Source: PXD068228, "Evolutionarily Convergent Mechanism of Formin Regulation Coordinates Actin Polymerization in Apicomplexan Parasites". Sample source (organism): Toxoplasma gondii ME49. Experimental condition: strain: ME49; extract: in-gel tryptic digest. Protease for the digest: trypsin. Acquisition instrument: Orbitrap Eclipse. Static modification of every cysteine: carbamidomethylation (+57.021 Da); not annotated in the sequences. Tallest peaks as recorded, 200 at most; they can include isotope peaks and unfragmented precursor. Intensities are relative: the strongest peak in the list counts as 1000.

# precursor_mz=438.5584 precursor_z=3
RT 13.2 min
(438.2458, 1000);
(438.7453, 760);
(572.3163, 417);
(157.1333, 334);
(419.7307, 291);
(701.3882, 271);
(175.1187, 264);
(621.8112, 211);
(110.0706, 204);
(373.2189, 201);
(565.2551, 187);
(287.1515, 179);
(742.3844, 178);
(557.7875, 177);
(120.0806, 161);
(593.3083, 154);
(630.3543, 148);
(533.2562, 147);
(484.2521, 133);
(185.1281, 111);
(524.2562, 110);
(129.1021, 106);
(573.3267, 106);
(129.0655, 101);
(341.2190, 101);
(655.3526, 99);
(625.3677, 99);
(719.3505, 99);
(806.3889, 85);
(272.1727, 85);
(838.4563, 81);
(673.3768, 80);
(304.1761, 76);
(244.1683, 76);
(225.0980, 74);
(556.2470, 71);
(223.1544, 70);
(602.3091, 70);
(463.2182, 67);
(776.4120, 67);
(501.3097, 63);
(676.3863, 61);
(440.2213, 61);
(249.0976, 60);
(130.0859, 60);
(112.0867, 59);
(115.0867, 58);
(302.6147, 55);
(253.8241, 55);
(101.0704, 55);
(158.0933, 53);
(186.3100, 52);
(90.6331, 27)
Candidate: AGAFEHAEKPTR [99%]
Modifications: none; Monoisotopic mass: 1312.6524 Da; Mass error: +0.7 ppm; Backbone bonds with an ion: 10 of 11; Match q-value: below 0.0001; From protein: WD domain, G-beta repeat-containing protein (TGME49_311400, S8GCI0); Organism: Toxoplasma gondii
Identified fragments: {"419.7307": "y7^2", "701.3882": "y6", "175.1187": "y1", "621.8112": "y11^2", "110.0706": "imm H", "373.2189": "y3", "557.7875": "y9^2", "120.0806": "imm F", "593.3083": "y10^2", "630.3543": "y5", "484.2521": "y8^2", "129.0655": "b2", "838.4563": "y7", "501.3097": "y4", "112.0867": "imm R-NH3", "101.0704": "a2", "158.0933": "y1-NH3"}